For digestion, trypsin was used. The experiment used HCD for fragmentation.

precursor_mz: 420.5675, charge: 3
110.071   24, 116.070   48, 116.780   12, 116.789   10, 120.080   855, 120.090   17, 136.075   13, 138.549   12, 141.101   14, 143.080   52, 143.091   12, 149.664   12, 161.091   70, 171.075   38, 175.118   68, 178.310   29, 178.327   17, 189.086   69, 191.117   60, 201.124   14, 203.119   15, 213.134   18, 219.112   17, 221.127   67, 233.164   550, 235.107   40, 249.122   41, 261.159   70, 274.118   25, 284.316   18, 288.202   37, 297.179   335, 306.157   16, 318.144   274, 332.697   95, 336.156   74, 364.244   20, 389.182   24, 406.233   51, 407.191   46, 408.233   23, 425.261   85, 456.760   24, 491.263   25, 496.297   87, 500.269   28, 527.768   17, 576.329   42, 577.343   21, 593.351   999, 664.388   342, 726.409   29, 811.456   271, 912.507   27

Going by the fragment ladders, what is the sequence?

In neutral form, the 3+ precursor at m/z 420.5675 has a mass of 1258.681 Da.

y series, read from the C-terminus, starting from water plus a proton (19.018):
y1 175.118: +156.100 = R
y2 288.202: +113.084 = L/I
y3 425.261: +137.059 = H
y4 496.297: +71.036 = A
y5 593.351: +97.054 = P
y6 664.388: +71.037 = A
y7 811.456: +147.068 = F
y8 912.507: +101.051 = T
Taking the last y ion from MH+ leaves 347.18 = a stretch of undetermined residues

Putting the steps together: (347.18 Da)TFAPAHLR. This is not a full sequence. Mass does not tell L from I, so L stands for either.

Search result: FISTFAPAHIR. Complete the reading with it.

The gap of 347.18 is FIS, calculated 347.185.
Total: 1258.682 Da calculated, 1258.681 Da from the precursor.

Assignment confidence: confident
Fragment ions:
110.07  imm. H
120.08  imm. F
161.09  int(ST-CO)
171.08  int(ST-H2O)
175.12  y1
189.09  int(ST)
191.12  int(FA-CO)
201.12  int(IS)
213.13  y3++
219.11  int(FA)
221.13  int(TF-CO)
233.16  a2
249.12  int(TF)
261.16  b2
288.20  y2
297.18  y5++
306.16  int(PAH)
318.14  int(STF-H2O)
332.70  y6++
336.16  int(STF)
406.23  y7++
407.19  int(STFA)
408.23  y3-NH3
425.26  y3
456.76  y8++
491.26  y9-H2O++
496.30  y4
500.27  y9++
576.33  y5-NH3
593.35  y5
664.39  y6
811.46  y7
912.51  y8